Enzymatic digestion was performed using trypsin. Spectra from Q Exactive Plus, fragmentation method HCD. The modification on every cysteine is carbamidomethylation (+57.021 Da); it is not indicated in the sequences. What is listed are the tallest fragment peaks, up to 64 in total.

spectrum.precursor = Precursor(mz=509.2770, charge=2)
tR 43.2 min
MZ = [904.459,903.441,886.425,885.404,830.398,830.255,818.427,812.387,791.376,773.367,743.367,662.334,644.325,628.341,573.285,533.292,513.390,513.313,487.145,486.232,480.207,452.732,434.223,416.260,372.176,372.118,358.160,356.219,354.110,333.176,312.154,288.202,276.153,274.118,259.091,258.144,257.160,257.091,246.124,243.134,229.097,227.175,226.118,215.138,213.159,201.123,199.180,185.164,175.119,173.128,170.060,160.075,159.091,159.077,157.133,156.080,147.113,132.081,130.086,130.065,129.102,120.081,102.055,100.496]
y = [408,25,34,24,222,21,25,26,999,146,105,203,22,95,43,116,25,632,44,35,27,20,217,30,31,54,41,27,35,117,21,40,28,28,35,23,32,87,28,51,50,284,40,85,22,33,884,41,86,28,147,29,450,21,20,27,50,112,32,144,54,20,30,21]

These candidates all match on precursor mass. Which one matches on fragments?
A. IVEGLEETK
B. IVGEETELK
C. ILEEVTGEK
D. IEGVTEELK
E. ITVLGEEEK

Chosen: C (ILEEVTGEK). Match counts for b and y ions: 4 for A, 4 for B, 11 for C, 4 for D and 5 for E.

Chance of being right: 99%
Ions assigned:
imm E 102.06
y1-H2O 129.10
y1-NH3 130.09
y1 147.11
internal-TG 159.08
internal-VT-CO 173.13
a2 199.18
internal-VT 201.12
internal-LE-CO 215.14
b2 227.18
internal-LE 243.13
y2-H2O 258.14
internal-EE 259.09
y2 276.15
y3 333.18
b3 356.22
internal-EEV 358.16
internal-LEE 372.18
y4 434.22
y8++ 452.73
y5 533.29
y6-H2O 644.33
y6 662.33
y7-H2O 773.37
y7 791.38
y8 904.46
Further peaks fit a co-eluting peptide: WSDDPQLR (2+, m/z 508.74): y1 175.12, b2 274.12, y2 288.20, y3 416.26, y4 513.31, y5 628.34, y6 743.37, y7 830.40